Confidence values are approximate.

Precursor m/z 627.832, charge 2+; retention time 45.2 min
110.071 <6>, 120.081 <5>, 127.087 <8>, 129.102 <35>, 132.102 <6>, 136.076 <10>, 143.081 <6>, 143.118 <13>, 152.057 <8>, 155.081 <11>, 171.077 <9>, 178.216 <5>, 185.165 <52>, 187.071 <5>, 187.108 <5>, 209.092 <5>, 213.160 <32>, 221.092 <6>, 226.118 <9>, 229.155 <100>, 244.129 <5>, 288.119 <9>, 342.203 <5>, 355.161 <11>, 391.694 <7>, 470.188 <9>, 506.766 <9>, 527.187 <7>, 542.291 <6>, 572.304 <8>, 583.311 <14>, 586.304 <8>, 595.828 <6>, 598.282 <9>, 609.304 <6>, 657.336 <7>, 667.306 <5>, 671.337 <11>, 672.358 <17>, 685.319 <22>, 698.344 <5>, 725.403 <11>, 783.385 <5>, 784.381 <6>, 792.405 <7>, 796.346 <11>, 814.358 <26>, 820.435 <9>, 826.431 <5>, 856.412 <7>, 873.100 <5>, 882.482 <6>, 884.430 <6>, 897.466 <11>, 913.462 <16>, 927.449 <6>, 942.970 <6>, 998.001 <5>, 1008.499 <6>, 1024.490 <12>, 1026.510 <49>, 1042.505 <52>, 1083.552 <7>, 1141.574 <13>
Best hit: IVESKDPQEPI
How sure: 99%
Molecular formula: C55H91N13O20
Intensity explained: 53%
Backbone bonds with an ion: 8 of 10
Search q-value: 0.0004
What each peak is:
- 132.102: y1
- 185.165: a2
- 213.160: b2
- 226.118: int. PQ
- 229.155: y2
- 244.129: int. KD
- 342.203: b3
- 355.161: int. PQE
- 470.188: int. DPQE
- 583.311: y5
- 672.358: b6
- 826.431: y7
- 897.466: b8
- 913.462: y8
- 1008.499: b9-18
- 1024.490: y9-18
- 1026.510: b9
- 1042.505: y9
- 1141.574: y10

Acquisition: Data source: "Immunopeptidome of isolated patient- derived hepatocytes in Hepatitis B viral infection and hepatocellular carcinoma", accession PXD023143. The biological material was derived from Homo sapiens. Recorded for this sample: extract: HLA-I bound peptides (immunoprecipitation). No protease digestion was performed before the peptides were measured. Peptides were fragmented with HCD and the spectra were recorded on Orbitrap Fusion Lumos.